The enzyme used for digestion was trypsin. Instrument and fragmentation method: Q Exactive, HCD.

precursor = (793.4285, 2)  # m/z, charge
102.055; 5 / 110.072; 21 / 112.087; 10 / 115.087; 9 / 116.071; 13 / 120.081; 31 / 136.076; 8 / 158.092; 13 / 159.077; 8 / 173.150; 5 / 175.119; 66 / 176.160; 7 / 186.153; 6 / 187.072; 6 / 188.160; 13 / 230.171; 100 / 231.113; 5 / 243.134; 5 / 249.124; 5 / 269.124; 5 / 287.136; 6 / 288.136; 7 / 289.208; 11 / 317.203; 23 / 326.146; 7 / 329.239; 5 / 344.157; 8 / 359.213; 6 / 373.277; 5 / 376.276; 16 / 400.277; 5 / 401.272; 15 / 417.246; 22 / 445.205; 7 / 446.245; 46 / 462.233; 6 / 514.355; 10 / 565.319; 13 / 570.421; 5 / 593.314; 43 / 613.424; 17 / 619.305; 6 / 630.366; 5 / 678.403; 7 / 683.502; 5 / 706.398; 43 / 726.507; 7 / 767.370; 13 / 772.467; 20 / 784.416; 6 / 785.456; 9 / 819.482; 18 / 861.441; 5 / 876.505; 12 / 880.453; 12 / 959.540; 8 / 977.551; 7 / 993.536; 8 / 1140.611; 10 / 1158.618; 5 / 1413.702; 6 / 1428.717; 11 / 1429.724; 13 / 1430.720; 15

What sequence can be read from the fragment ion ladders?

Precursor m/z = 793.4285, charge = 2+, neutral mass = 1584.842 Da.

Start at 19.018 (water plus a proton) and follow the y series from the C-terminus:
y1 175.119: +156.101 = R
y? 462.233: +287.114 = a gap consistent with T + W
y? 767.370: +305.137 = a gap that this step does not resolve
y? 880.453: +113.083 = L/I
y? 993.536: +113.083 = L/I
y? 1140.611: +147.075 = F
Between the last y ion and the whole peptide (MH+): 445.24 = a gap consistent with D + T, or E + S, after taking off the terminal +229.16

b series, read from the N-terminus, beginning at a proton (1.007):
b1 317.203: +316.196 = S with the terminal +229.16
b2 446.245: +129.042 = E
b3 593.314: +147.069 = F
b4 706.398: +113.084 = L/I
b5 819.482: +113.084 = L/I
b6 876.505: +57.023 = G
b7 977.551: +101.046 = T

From b 977.551, y 462.233 and the neutral mass: 147.07 = F

That gives (tmt)-SEFLLGTF{287.114}R; these steps do not settle the rest. L = Leu or Ile.

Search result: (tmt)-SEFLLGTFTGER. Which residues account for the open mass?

The gap of 287.114 is TGE, calculated 287.112.
The peptide's calculated mass is 1584.835 Da.

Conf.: confident, 99%
Ion assignments:
immonium E: 102.06
immonium R-NH3: 112.09
immonium F: 120.08
y1-NH3: 158.09
int. GT: 159.08
y1: 175.12
int. GE: 187.07
intact tag: 230.17
int. TF-H2O: 231.11
int. TF: 249.12
y2-NH3: 287.14
a1: 289.21
b1: 317.20
y3-NH3: 344.16
y4-NH3: 445.21
b2: 446.25
y4: 462.23
a3: 565.32
b3: 593.31
a4: 678.40
b4: 706.40
y7: 767.37
precursor-H2O++: 784.42
b5: 819.48
b6: 876.51
y8: 880.45
b7-H2O: 959.54
b7: 977.55
y9: 993.54
y10: 1140.61